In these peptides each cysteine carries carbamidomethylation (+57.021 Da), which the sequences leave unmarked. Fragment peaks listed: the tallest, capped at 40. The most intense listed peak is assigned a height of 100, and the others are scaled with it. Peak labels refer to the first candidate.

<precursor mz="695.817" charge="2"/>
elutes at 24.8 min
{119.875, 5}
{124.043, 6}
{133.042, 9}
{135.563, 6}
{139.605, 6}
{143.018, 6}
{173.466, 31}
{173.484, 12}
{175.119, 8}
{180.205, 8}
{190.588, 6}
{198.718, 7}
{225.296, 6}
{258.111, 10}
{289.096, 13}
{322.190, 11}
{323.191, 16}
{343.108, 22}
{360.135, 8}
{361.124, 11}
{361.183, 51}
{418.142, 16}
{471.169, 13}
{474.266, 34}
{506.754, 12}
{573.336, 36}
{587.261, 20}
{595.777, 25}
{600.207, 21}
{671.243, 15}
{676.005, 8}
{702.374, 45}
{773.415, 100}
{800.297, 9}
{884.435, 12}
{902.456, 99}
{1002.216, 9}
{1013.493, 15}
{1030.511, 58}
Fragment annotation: 175.119 [y1] | 361.183 [y3] | 474.266 [y4] | 573.336 [y5] | 702.374 [y6] | 773.415 [y7] | 902.456 [y8] | 1030.511 [y9] | 595.777 [y10^2] | 1013.493 [y9-17] | 506.754 [y9-18^2] | 587.261 [y10-17^2] | 343.108 [b3-18] | 471.169 [b4-18] | 600.207 [b5-18] | 671.243 [b6-18] | 289.096 [CQ internal] | 360.135 [ACQ internal] | 418.142 [CQE internal] | 133.042 [immonium C(cam)]
Shortlist:
- EACQEAEVIGER | very high
Modifications: only the fixed ones
Molecular formula: C55H91N17O23S
Matched intensity: 77%
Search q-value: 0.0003
Measured neutral mass: 1389.619 Da
Residues whose order the peaks leave open: E1-A2, G10-E11

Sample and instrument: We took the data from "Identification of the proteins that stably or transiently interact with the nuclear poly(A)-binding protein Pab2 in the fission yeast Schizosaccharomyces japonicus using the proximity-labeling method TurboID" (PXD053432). This sample is of Schizosaccharomyces japonicus origin. Experimental condition: material: vegetative cells; genotype: Pab2-TurboID fusion; treatment: bait: Pab2-TurboID proximity labeling; extract: streptavidin enrichment of biotinylated proteins. Proteolytic enzyme: trypsin. MS/MS on Orbitrap Fusion, fragmentation by HCD.